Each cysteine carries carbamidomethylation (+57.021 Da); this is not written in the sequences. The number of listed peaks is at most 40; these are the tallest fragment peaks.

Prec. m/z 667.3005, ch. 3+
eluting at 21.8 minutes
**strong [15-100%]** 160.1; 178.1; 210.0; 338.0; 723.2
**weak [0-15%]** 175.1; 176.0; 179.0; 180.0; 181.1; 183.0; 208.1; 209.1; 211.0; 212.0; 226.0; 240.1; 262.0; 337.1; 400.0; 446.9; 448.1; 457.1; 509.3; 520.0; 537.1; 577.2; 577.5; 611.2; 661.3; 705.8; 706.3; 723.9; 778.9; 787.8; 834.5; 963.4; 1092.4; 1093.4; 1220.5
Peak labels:
m/z 175.1: y1
m/z 178.1: b3++
m/z 208.1: b2-H2O
m/z 209.1: b2-NH3
m/z 226.0: b2
m/z 337.1: b3-H2O
m/z 338.0: b3-NH3
m/z 537.1: b5-H2O
m/z 577.2: y5
m/z 611.2: y10++
m/z 661.3: prec-H2O+++
m/z 706.3: y6
m/z 723.2: y12++
m/z 778.9: y13-H2O++
m/z 787.8: y13++
m/z 834.5: y7
m/z 963.4: y8
m/z 1092.4: y9
m/z 1093.4: y9 isotope
m/z 1220.5: y10
Likeliest peptide: QPEAEPQQEEKEEASDR
How sure: very strong
Monoisotopic mass: 1998.8767 Da
Precursor error: +1.5 ppm
Matched intensity: 58%
Backbone bonds with an ion: 11 of 16
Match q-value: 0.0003
Neutral mass: 1998.880 Da

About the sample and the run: Digest: trypsin. Peptide fragmentation: HCD. The fragment scans are low resolution (about ±0.5 m/z).